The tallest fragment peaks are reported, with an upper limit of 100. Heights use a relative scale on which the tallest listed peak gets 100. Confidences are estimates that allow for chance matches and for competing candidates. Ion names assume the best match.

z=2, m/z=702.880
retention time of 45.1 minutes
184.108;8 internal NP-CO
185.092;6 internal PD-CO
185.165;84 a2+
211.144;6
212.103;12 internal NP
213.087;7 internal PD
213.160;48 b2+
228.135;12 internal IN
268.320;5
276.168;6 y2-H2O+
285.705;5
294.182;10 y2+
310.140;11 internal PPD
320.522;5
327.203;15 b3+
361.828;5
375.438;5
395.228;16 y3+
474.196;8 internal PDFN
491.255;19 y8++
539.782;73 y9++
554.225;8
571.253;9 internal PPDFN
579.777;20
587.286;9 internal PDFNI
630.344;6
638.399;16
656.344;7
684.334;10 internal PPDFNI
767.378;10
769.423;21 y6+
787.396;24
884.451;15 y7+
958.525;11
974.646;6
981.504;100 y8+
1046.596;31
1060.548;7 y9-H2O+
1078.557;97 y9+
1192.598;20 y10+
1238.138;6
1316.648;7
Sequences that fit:
- VINPPDFNITFK (0.99)
Mods: none | Theoretical neutral mass: 1403.7449 Da | Intensity explained: 77% | Bond coverage: 7 of 11 | Protein's organism: Chlorobaculum tepidum | Residues whose order the peaks leave open: V1-I2, F7-I9, F11-K12

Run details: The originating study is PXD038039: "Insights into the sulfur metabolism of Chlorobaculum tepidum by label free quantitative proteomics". The origin of the sample is Chlorobaculum tepidum TLS. The sample: material: extracellular sulfur globules; time: 20 hours post incubation. Digestion protease: trypsin. Method used for fragmentation: HCD.